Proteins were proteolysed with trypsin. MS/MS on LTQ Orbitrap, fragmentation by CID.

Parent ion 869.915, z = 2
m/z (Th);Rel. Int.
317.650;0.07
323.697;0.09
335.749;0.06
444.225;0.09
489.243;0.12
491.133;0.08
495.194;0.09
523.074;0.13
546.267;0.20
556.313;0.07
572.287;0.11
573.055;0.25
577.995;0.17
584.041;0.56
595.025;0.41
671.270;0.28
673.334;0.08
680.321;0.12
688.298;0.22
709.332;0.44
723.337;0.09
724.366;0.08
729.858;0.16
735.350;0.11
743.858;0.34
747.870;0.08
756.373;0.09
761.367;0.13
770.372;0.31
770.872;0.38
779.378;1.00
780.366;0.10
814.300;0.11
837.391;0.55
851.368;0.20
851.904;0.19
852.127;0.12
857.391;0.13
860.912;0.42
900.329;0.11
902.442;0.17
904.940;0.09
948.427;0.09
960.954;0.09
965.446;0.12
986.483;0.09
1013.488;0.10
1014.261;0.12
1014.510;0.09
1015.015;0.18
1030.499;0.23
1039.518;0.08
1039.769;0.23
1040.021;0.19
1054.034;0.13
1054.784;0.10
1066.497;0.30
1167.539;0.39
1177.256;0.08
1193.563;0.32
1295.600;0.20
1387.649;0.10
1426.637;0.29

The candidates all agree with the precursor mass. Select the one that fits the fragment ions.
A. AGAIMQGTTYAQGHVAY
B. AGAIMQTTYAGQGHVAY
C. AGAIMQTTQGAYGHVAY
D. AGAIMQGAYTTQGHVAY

Choice C (AGAIMQTTQGAYGHVAY).

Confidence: almost certain, 99%
Marked peaks: 489.243 y4 | 546.267 y5 +G | 709.332 y6 +Y | 780.366 y7 +A | 837.391 y8 +G | 965.446 y9 +Q | 1066.497 y10 +T | 1167.539 y11 +T | 1295.600 y12 +Q | 1426.637 y13 +M | 770.372 y14++ +I | 444.225 b5 | 572.287 b6 +Q | 673.334 b7 +T | 902.442 b9 +TQ | 1030.499 b11 +GA | 1193.563 b12 +Y | 1387.649 b14 +GH | 743.858 b15++ +V | 779.378 b16++ +A | 948.427 y9-NH3 | 761.367 y14-H2O++ | 756.373 b8-H2O | 735.350 b15-NH3++ | 770.872 b16-NH3++ | 860.912 precursor-H2O++